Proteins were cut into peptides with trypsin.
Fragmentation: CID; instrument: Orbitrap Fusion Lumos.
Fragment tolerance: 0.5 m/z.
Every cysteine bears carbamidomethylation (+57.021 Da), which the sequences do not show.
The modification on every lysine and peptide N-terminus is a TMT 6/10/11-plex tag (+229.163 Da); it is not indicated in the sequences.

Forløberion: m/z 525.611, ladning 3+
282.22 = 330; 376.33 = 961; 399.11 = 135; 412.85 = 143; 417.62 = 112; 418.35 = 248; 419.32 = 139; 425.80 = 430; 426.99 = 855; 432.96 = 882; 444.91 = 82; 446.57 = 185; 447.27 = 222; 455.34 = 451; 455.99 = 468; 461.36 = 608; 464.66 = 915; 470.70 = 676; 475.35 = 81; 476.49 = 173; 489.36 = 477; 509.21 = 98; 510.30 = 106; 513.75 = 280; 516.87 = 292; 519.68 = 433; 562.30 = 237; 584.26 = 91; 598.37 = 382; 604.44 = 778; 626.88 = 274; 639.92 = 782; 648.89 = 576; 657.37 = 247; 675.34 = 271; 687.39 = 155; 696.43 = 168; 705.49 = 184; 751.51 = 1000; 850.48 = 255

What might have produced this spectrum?
EQSLHSFHTLF [confident, 99%]

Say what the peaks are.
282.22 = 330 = unknown; 376.33 = 961 = y6++; 399.11 = 135 = unknown; 412.85 = 143 = b5++; 417.62 = 112 = unknown; 418.35 = 248 = unknown; 419.32 = 139 = unknown; 425.80 = 430 = unknown; 426.99 = 855 = unknown; 432.96 = 882 = b9+++; 444.91 = 82 = y7++; 446.57 = 185 = unknown; 447.27 = 222 = b6-H2O++; 455.34 = 451 = unknown; 455.99 = 468 = unknown; 461.36 = 608 = unknown; 464.66 = 915 = unknown; 470.70 = 676 = b10+++; 475.35 = 81 = unknown; 476.49 = 173 = unknown; 489.36 = 477 = unknown; 509.21 = 98 = unknown; 510.30 = 106 = unknown; 513.75 = 280 = unknown; 516.87 = 292 = unknown; 519.68 = 433 = parent-H2O+++; 562.30 = 237 = unknown; 584.26 = 91 = unknown; 598.37 = 382 = b8++; 604.44 = 778 = unknown; 626.88 = 274 = unknown; 639.92 = 782 = unknown; 648.89 = 576 = b9++; 657.37 = 247 = unknown; 675.34 = 271 = unknown; 687.39 = 155 = b4; 696.43 = 168 = b10-H2O++; 705.49 = 184 = b10++; 751.51 = 1000 = y6; 850.48 = 255 = unknown